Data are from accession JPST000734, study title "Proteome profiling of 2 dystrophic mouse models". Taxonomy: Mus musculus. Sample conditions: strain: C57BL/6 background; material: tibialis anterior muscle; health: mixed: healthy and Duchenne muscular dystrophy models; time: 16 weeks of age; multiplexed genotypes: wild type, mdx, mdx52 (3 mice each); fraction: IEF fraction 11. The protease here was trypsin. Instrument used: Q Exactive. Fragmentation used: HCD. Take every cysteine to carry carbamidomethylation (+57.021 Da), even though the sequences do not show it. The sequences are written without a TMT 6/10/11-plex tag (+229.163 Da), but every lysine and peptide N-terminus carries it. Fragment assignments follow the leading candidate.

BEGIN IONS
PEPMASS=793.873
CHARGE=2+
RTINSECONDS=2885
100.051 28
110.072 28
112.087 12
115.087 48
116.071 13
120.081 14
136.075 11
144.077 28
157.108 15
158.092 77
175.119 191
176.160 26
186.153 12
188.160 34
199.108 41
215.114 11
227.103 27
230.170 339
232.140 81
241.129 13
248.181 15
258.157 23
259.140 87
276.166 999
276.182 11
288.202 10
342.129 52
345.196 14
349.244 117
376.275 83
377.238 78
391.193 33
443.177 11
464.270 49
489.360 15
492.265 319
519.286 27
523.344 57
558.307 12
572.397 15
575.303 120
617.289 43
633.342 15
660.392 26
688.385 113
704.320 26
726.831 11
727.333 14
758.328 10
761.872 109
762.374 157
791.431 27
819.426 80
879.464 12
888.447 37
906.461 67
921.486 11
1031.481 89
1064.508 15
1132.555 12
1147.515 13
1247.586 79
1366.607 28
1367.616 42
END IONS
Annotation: {"175.12": "y1+ +R", "276.17": "y2+ +T", "391.19": "y3+ +D", "617.29": "y5+ +PE", "704.32": "y6+ +S", "377.24": "b1+ +F", "492.27": "b2+ +D", "157.11": "y1-H2O+", "158.09": "y1-NH3+", "258.16": "y2-H2O+", "259.14": "y2-NH3+", "1031.48": "y9-CH4SO+", "575.30": "b3-CH4SO+", "688.39": "b4-CH4SO+", "819.43": "b5-CH4SO+", "906.46": "b6-CH4SO+", "1132.56": "b8-CH4SO+", "1247.59": "b9-CH4SO+", "349.24": "a1+", "464.27": "a2+", "761.87": "prec-CH4SO++", "199.11": "internal-PE-CO", "227.10": "internal-PE", "342.13": "internal-PED", "443.18": "internal-PEDT", "112.09": "imm R-NH3", "120.08": "imm F", "230.17": "tag ion", "762.37": "prec-CH4SO++ isotope"}
Proposed peptide: FDM(+15.99)LMSPEDTR
Confidence: 0.55
Next best: FDMLM(+15.99)SPEDTR - 0.40
Protein: Leucine-rich repeat-containing protein 20 (Lrrc20, Q8CI70); Residues: 170-180; Protein's organism: Mus musculus